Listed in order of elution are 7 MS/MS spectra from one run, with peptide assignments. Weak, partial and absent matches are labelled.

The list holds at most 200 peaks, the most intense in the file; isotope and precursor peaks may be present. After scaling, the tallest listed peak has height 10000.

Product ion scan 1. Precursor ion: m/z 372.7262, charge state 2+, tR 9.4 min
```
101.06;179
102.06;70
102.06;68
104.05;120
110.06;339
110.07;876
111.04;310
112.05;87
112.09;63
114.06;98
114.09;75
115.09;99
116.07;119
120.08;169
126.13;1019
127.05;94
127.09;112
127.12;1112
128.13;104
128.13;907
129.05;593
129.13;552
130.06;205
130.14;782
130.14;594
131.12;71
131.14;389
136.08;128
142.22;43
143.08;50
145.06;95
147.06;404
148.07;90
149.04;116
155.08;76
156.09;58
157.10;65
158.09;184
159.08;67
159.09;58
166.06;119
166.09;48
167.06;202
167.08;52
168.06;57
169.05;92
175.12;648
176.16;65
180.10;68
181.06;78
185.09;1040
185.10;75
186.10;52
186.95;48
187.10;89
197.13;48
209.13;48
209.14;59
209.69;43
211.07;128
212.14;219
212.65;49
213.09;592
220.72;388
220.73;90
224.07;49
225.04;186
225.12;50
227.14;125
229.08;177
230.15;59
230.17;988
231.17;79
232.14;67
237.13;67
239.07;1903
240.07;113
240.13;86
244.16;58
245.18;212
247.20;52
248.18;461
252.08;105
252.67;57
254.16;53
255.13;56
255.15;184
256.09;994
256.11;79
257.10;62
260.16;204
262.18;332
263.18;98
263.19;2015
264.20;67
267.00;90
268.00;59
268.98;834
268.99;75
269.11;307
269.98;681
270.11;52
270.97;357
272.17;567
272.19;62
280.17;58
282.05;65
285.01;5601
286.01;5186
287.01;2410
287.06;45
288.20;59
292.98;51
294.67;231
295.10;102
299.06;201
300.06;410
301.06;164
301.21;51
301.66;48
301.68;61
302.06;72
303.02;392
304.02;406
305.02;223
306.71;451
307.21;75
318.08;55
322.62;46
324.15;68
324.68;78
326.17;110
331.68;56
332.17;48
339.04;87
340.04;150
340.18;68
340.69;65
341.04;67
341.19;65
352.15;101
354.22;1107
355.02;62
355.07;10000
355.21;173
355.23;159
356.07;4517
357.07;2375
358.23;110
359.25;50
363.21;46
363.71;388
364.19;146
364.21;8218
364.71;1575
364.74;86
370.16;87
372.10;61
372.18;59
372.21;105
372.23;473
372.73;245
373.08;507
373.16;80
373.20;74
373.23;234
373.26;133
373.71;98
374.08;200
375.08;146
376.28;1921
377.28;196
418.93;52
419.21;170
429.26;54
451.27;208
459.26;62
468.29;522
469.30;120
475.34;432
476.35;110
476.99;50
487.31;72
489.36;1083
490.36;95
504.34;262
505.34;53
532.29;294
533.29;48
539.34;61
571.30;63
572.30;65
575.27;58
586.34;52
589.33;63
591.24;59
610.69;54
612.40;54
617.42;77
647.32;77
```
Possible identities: unassigned

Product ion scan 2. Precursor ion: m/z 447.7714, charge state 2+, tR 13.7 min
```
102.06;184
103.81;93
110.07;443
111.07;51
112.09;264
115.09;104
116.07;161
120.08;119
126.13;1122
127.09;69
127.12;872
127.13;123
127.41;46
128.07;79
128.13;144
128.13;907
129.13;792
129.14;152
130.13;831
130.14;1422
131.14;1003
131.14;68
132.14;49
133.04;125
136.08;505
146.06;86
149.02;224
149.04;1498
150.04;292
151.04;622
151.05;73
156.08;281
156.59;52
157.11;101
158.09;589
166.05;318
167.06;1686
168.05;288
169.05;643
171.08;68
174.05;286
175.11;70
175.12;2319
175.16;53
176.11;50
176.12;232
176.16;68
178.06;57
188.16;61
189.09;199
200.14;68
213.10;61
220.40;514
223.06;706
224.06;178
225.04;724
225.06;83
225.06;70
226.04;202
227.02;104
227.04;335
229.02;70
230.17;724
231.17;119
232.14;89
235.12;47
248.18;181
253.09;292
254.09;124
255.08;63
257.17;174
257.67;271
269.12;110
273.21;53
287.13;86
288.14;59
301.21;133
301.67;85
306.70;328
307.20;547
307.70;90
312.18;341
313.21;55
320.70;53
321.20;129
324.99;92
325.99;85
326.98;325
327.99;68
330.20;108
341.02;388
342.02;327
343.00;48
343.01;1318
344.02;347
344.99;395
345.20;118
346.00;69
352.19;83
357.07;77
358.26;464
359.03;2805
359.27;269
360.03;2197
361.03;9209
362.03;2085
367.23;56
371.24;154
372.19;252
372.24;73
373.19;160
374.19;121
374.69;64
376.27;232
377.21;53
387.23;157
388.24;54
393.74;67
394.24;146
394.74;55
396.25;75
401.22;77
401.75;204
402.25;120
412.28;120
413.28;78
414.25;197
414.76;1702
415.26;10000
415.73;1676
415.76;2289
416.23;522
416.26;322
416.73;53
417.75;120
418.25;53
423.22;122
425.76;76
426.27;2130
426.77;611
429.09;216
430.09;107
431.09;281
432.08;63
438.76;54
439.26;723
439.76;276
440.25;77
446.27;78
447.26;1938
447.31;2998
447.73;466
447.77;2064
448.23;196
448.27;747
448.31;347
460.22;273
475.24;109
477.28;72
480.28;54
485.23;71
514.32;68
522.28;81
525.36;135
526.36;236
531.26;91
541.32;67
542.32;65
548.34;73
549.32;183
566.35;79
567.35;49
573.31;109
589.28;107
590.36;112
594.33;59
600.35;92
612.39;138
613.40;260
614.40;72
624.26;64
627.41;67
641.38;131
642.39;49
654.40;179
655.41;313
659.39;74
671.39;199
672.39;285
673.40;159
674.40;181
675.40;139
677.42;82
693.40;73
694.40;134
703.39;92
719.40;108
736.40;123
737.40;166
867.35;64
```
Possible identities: unidentified

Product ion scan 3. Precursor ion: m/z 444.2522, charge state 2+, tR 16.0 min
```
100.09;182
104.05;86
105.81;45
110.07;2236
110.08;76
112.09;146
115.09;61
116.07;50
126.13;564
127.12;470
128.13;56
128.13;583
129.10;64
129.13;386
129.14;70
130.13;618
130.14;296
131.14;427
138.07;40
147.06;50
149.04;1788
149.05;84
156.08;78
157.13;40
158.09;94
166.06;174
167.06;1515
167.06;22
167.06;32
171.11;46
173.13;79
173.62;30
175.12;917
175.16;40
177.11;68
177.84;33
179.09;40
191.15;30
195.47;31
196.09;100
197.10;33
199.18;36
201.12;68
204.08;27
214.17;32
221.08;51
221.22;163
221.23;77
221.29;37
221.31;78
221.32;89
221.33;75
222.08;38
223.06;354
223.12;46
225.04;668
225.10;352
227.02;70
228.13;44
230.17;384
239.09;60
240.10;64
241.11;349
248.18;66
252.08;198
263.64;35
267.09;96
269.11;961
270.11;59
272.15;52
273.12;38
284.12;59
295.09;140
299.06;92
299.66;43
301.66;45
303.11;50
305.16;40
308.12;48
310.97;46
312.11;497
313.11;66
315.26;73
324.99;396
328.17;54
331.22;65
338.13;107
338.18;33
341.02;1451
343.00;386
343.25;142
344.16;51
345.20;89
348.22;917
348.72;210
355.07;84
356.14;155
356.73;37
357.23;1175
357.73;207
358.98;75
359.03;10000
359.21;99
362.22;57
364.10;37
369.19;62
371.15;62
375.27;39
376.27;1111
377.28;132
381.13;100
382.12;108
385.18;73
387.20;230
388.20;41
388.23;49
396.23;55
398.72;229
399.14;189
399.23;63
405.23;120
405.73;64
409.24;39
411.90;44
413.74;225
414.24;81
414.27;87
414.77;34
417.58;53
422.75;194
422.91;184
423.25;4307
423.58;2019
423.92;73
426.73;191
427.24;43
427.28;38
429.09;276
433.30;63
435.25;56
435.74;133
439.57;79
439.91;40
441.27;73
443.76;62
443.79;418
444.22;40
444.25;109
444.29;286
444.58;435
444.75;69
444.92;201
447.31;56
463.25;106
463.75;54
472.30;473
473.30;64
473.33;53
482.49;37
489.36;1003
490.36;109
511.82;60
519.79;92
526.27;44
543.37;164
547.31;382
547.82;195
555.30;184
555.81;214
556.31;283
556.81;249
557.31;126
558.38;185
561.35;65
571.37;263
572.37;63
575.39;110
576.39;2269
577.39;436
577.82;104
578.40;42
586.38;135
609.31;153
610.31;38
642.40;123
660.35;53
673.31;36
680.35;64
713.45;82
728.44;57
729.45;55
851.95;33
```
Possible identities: none found

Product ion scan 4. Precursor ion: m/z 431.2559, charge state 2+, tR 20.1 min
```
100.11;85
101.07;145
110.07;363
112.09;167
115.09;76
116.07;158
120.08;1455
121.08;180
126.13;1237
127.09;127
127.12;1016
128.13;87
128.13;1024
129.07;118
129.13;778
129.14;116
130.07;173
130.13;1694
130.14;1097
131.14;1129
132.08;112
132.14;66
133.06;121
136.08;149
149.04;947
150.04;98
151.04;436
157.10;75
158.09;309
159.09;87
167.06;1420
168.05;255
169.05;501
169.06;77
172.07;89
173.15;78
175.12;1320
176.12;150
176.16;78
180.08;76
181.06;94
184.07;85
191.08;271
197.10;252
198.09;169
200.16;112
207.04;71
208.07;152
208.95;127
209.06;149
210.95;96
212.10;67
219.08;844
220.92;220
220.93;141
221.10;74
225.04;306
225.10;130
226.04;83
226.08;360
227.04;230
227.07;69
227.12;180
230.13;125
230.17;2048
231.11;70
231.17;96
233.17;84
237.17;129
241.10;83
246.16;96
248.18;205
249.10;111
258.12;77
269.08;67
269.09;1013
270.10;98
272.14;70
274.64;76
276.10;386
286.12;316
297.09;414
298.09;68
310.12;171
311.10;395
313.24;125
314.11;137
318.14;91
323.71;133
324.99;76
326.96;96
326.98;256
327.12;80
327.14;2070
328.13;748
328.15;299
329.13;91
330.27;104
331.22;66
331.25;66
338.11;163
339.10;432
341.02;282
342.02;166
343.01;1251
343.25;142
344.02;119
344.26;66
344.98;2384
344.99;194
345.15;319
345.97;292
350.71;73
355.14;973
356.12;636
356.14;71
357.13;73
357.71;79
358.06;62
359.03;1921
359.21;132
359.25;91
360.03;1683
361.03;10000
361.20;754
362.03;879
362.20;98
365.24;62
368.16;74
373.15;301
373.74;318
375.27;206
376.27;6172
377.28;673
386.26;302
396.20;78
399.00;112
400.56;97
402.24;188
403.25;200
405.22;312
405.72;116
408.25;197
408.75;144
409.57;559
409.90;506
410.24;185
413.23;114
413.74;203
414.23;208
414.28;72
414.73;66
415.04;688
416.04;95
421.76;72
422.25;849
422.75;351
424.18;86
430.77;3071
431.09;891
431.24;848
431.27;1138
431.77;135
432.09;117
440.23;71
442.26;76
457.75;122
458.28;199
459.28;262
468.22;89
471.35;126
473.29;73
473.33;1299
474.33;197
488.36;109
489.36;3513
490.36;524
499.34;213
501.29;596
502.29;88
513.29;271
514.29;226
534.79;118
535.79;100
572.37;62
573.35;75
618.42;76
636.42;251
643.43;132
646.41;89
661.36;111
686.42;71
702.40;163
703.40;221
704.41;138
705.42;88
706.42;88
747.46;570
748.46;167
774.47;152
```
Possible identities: no peptide assigned

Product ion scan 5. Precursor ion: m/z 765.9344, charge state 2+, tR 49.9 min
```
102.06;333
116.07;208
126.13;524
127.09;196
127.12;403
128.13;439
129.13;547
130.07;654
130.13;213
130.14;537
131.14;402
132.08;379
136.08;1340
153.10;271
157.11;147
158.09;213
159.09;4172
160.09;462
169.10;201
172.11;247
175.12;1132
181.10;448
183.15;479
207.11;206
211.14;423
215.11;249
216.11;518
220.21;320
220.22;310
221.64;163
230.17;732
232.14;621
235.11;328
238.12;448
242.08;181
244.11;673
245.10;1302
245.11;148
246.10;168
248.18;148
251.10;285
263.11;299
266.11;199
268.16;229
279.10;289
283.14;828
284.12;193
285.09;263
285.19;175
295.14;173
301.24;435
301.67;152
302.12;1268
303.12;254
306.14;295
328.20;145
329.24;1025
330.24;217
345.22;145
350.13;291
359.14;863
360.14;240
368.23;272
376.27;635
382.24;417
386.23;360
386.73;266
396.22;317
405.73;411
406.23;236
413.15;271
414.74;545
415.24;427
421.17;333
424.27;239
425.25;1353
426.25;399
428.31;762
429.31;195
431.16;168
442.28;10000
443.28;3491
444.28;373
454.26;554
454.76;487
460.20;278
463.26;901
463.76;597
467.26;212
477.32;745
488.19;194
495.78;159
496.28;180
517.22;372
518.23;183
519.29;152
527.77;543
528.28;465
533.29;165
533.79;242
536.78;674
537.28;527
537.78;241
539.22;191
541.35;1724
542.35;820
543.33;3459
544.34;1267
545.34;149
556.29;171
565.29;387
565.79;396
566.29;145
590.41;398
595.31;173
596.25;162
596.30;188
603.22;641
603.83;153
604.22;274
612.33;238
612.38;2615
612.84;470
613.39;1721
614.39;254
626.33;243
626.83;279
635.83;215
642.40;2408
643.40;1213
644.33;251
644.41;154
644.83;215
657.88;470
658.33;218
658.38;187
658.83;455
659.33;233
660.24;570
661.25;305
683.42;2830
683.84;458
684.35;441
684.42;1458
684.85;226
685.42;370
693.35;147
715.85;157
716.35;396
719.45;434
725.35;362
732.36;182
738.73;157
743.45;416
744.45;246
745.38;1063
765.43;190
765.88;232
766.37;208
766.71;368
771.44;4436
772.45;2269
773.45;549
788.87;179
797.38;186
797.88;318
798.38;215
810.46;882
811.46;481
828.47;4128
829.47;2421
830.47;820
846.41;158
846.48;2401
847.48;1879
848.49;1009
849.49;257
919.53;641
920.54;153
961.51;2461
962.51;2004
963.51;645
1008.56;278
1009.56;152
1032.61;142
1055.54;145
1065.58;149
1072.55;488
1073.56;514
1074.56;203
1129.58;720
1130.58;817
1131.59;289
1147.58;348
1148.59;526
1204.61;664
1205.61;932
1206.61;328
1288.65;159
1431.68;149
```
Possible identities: no reliable match

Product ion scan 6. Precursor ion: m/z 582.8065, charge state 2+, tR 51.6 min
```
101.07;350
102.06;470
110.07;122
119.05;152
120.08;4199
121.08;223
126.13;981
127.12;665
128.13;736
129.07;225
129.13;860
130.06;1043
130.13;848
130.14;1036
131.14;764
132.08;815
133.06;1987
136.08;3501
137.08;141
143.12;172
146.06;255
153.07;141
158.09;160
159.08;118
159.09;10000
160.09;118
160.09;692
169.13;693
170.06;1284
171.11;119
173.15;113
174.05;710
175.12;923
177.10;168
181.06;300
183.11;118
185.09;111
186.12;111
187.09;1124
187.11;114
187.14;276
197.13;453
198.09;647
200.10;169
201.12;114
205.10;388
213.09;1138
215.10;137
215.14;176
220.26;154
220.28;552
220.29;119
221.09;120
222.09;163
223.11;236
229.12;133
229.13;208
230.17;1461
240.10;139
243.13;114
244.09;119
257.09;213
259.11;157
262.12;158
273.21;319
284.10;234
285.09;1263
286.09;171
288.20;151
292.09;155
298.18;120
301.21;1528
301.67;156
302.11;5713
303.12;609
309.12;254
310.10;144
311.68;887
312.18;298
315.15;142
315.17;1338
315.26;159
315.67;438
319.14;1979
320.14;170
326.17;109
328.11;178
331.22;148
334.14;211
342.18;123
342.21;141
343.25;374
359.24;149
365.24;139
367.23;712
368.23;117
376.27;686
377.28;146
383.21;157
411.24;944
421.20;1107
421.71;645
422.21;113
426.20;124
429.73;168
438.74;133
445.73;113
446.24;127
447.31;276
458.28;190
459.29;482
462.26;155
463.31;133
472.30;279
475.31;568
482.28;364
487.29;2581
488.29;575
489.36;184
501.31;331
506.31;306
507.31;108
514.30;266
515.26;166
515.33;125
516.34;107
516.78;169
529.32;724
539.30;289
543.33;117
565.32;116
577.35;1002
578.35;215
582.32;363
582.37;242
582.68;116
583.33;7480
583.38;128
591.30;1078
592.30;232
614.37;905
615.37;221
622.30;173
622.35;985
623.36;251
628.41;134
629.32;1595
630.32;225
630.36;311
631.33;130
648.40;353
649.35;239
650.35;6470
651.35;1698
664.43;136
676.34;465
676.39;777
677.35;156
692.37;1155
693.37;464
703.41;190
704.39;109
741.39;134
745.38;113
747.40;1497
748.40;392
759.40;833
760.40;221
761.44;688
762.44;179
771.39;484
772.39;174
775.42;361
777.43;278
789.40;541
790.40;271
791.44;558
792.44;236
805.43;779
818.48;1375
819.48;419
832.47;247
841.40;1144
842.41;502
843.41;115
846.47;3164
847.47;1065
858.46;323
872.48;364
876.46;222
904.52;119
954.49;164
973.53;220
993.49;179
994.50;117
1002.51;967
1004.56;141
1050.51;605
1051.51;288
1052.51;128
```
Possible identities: none found
Some peaks fit a peptide that may have been co-isolated: [TMT6plex]-HFDPDIVDAFLAR (3+), giving y1 175.12, y3 359.24, y4 506.31, b2 514.30, y5 577.35, b3 629.32, y6 692.37, y7 791.44, b5 841.40, y8 904.52, b6 954.49

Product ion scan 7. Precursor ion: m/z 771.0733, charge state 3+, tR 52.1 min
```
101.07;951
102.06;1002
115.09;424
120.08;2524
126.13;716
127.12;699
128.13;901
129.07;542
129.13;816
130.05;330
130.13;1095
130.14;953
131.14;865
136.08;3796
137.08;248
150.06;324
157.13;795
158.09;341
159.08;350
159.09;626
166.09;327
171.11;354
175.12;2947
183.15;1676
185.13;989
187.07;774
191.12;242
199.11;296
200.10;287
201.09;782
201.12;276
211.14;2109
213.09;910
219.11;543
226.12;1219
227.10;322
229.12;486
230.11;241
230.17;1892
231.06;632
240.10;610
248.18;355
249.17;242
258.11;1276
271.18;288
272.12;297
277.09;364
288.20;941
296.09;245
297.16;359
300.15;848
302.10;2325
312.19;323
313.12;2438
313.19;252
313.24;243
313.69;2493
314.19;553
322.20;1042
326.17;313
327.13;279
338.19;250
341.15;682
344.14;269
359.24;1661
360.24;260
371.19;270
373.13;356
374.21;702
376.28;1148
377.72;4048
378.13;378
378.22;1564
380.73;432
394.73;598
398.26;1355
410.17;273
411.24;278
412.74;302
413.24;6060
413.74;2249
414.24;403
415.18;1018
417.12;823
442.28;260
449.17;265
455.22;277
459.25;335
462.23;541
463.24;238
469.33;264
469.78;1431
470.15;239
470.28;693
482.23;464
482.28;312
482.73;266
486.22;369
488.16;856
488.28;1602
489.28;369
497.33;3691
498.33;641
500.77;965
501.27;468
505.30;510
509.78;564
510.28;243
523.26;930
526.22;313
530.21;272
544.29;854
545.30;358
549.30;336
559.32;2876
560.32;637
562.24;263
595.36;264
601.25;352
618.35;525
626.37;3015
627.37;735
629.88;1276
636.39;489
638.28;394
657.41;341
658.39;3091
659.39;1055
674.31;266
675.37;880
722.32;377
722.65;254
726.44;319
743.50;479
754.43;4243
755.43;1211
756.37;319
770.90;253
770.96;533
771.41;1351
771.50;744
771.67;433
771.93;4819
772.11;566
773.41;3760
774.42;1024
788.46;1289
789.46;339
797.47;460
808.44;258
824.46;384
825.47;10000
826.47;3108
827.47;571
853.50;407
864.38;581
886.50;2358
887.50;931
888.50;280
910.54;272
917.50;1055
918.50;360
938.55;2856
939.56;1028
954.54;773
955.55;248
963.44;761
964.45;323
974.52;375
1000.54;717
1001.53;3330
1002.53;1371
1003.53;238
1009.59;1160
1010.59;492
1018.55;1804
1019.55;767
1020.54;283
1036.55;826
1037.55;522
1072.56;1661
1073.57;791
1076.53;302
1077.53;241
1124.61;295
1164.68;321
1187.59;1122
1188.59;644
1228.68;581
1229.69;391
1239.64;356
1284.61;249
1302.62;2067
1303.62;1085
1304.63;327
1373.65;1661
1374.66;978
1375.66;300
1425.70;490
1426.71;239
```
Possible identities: no reliable match

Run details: Organism of origin: Oceanidesulfovibrio marinus. The sample: run type: fraction series; strain: CS1; material: cells. Proteolytic enzyme: trypsin. MS2 spectra: HCD, acquired on Q Exactive Plus.